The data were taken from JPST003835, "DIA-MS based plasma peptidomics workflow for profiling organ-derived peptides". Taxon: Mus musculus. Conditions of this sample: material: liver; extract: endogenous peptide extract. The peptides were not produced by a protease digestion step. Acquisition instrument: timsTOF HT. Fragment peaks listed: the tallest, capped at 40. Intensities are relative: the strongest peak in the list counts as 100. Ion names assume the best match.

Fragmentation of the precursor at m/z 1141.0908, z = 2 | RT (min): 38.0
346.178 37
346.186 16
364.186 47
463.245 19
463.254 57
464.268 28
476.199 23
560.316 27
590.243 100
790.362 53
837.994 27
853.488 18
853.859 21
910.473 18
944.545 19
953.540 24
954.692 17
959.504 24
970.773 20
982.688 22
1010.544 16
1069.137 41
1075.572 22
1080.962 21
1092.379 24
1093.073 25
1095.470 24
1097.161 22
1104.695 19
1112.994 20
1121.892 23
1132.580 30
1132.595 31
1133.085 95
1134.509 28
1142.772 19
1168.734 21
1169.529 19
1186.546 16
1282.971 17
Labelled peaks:
b3-18: 346.178
b3: 364.186
b4: 463.254
y4: 476.199
b5: 560.316
y5: 590.243
y7: 790.362
y17^2: 959.504
b18^2: 1010.544
prec-17^2: 1132.580
What it could be: {"VTYVPVTTFKNLQTVNVDEN": "90%"}
Molecular formula: C102H161N25O34
Mass error: +1.4 ppm
Bond coverage: 7 of 19
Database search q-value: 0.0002
Protein's organism: Mus musculus
Order not shown by the fragments: V1-Y3, V6-Q13, T14-V15, V17-D18, E19-N20